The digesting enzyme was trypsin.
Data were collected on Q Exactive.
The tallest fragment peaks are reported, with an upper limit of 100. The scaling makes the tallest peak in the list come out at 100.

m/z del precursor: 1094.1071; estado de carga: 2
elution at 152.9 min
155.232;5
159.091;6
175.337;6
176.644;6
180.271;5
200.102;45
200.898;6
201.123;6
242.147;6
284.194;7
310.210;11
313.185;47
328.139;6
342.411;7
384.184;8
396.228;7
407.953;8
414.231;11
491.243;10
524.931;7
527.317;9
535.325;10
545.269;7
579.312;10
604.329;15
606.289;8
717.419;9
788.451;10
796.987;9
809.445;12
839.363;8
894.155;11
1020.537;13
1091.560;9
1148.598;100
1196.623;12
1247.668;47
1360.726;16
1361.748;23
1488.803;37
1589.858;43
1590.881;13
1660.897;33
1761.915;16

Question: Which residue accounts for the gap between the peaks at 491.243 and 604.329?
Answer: The step is 113.086; leucine or isoleucine (L/I) has residue mass 113.084 and matches it.

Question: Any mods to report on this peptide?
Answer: None.

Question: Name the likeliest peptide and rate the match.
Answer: AQLLTATGALVGAMTALLADSAK (prob. 99%)

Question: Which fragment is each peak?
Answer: 491.243 y5 | 604.329 y6 | 717.419 y7 | 788.451 y8 | 1020.537 y10 | 1091.560 y11 | 1148.598 y12 | 1247.668 y13 | 1360.726 y14 | 1488.803 y16 | 1589.858 y17 | 1660.897 y18 | 1761.915 y19 | 200.102 b2 | 313.185 b3 | 527.317 b5 | 201.123 y2-NH3 | 809.445 b9-H2O | 242.147 internal QL | 284.194 internal ALV